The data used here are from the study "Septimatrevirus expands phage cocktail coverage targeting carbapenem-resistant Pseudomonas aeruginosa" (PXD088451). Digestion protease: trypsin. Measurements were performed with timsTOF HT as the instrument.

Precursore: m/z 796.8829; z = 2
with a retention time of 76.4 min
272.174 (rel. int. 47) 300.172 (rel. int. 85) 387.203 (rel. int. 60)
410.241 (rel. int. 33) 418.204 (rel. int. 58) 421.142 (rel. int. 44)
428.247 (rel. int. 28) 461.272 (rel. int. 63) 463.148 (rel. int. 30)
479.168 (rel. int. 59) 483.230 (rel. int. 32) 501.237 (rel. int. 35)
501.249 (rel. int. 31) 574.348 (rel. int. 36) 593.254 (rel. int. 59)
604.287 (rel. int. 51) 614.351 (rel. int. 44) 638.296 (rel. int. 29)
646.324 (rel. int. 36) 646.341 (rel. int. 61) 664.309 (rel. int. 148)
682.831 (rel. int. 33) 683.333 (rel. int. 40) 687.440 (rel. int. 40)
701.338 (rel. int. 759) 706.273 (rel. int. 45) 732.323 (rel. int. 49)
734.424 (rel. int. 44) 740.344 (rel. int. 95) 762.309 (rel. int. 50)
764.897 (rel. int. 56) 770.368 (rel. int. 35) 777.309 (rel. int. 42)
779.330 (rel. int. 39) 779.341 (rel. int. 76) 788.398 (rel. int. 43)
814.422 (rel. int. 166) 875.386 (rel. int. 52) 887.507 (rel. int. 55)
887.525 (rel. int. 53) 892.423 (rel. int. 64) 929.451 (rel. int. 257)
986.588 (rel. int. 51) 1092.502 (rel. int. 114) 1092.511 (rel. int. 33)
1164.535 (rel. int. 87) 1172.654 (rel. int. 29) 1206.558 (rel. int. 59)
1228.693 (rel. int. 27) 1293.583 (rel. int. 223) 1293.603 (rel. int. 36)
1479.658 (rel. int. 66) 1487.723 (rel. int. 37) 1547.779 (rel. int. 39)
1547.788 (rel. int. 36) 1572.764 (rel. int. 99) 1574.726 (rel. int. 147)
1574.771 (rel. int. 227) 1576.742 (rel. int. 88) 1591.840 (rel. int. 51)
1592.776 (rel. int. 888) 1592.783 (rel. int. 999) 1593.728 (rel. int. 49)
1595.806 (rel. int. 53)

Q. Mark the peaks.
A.
a2 272.174
b2 300.172
b3 387.203
y3 418.204
b4-H2O 483.230
b4 501.249
y4 604.287
y10-H2O 2+ 638.296
b5 664.309
y5-H2O 683.333
y5 701.338
y11 2+ 740.344
b6-NH3 762.309
b6 779.341
y6 814.422
b7-NH3 875.386
b7 892.423
y7 929.451
y8 1092.511
y9 1206.558
y10 1293.583
y11 1479.658

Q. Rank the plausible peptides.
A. LWSNYDLPWQDR
Estimated confidence: secure, 99%

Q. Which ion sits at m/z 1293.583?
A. m/z 1293.583 is y10: the last 10 residues (SNYDLPWQDR), charge 1+.

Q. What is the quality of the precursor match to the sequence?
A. The error is +5.8 ppm, given a calculated m/z of 796.8782.

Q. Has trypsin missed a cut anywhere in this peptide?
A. No site was missed.